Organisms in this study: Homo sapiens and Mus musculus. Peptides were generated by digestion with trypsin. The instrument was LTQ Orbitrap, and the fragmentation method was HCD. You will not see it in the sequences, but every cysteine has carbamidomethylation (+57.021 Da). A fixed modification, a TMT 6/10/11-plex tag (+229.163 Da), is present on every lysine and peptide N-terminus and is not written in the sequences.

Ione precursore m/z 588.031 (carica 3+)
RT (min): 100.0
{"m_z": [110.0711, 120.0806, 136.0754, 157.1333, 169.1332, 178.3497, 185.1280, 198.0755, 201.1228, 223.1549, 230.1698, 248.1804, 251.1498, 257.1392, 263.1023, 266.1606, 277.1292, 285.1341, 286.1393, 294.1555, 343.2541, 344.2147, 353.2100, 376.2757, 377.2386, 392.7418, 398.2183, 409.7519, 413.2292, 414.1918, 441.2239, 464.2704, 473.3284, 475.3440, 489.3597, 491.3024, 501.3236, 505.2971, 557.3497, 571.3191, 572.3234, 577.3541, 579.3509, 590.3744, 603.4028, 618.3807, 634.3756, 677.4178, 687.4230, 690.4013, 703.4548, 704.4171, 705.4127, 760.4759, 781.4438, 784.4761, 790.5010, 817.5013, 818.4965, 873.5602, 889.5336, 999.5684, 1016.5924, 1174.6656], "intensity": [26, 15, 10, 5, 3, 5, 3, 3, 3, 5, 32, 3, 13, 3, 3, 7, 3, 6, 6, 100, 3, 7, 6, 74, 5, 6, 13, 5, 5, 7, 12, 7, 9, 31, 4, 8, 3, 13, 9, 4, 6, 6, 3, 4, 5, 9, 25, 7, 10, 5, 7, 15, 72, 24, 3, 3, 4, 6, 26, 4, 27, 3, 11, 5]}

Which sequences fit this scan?
1. SFIGAIAIGDLVK | 98%

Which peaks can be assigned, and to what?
{"imm(F)": 120.0806, "AI-CO internal": 157.1333, "AI internal": 185.1280, "whole tag": 230.1698, "IGD internal": 286.1393, "y1": 376.2757, "b2": 464.2704, "y2": 475.3440, "b3": 577.3541, "b4": 634.3756, "a5": 677.4178, "y4": 703.4548, "b5": 705.4127, "y5": 760.4759, "a6": 790.5010, "b6": 818.4965, "y6": 873.5602, "b7": 889.5336, "b10": 1174.6656}

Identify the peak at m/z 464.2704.
The peak at m/z 464.2704 comes from b2, that is, the first 2 residues (SF), charge 1+.

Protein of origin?
T-complex protein 1 subunit beta (CCT2, P78371, Homo sapiens), residues 28 to 40; number of other genes with the same peptide: 1.

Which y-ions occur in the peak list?
y1, y2, y4, y5 and y6.

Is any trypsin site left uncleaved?
No.